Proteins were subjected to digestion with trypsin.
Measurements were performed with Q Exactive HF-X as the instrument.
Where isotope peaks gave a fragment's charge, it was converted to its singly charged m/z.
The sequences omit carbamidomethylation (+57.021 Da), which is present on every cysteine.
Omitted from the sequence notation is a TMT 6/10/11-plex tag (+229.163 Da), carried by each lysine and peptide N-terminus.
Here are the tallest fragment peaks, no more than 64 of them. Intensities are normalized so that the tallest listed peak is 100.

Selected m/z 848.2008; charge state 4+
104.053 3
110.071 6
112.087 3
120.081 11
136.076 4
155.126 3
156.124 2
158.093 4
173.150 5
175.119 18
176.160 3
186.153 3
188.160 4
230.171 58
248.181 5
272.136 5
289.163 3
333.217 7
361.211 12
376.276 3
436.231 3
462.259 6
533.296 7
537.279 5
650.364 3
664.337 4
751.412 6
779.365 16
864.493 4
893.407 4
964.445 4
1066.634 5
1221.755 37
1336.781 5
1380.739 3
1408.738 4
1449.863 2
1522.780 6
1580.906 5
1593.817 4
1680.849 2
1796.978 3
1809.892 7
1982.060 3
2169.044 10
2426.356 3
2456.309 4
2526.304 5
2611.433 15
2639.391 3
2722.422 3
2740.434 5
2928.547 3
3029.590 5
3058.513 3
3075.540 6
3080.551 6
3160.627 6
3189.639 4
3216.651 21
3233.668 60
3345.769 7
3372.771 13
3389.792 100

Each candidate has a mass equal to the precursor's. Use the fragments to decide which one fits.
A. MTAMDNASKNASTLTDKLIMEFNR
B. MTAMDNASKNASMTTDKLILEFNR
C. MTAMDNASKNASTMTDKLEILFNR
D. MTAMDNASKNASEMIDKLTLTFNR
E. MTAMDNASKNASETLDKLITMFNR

D
For the b and y ions, the match counts are 20 for A, 20 for B, 20 for C, 33 for D and 23 for E.

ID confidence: very strong, 99%
Peak identities: M immonium at 104.053; R-NH3 immonium at 112.087; F immonium at 120.081; y1-NH3 at 158.093; y1 at 175.119; intact tag at 230.171; y2-NH3 at 272.136; y2 at 289.163; a1 at 333.217; b1 at 361.211; y3 at 436.231; b2 at 462.259; b3 at 533.296; y4 at 537.279; y5 at 650.364; b4 at 664.337; y6 at 751.412; b5 at 779.365; y7 at 864.493; b6 at 893.407; b7 at 964.445; y8 at 1221.755; y9 at 1336.781; a9 at 1380.739; b9 at 1408.738; y10 at 1449.863; b10 at 1522.780; y11 at 1580.906; b11 at 1593.817; b12 at 1680.849; y13 at 1796.978; b13 at 1809.892; y15 at 1982.060; b16 at 2169.044; y17 at 2426.356; b17 at 2526.304; y19 at 2611.433; b18 at 2639.391; b19-H2O at 2722.422; b19 at 2740.434; y22 at 2928.547; y23 at 3029.590; precursor at 3389.792